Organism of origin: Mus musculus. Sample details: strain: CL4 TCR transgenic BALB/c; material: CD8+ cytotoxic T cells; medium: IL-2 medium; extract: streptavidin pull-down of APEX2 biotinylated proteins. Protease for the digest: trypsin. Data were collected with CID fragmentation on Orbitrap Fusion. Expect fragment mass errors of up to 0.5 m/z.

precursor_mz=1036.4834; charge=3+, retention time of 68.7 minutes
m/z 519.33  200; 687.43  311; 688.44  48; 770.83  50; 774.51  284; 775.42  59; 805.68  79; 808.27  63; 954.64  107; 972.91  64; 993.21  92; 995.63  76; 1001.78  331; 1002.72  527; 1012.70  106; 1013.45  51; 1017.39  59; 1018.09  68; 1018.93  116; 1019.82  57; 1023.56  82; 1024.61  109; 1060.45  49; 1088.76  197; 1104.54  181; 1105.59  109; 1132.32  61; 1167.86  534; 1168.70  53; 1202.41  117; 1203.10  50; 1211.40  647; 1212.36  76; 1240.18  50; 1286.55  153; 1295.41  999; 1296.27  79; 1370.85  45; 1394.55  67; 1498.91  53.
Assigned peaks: 519.33: y(5); 687.43: y(7); 774.51: y(8); 1104.54: y(12); 805.68: y(17)^2+; 1013.45: y(21)^2+; 1498.91: b(13); 1002.72: b(18)^2+; 1060.45: b(19)^2+; 1088.76: b(20)^2+; 1132.32: b(21)^2+; 1167.86: b(22)^2+; 1211.40: b(23)^2+; 1295.41: b(25)^2+; 1394.55: b(27)^2+; 1202.41: b(23)-H2O^2+; 1286.55: b(25)-H2O^2+ or b(25)-NH3^2+; 688.44: y(7) 13C; 775.42: y(8) 13C; 1105.59: y(12) 13C
Matches: {"[TMT6plex]-GVGTPEPTNSAEEPEHAAN[Deamidated]GSASPAPTQSS": "moderate, 75%"}
Precursor neutral mass: 3106.428 Da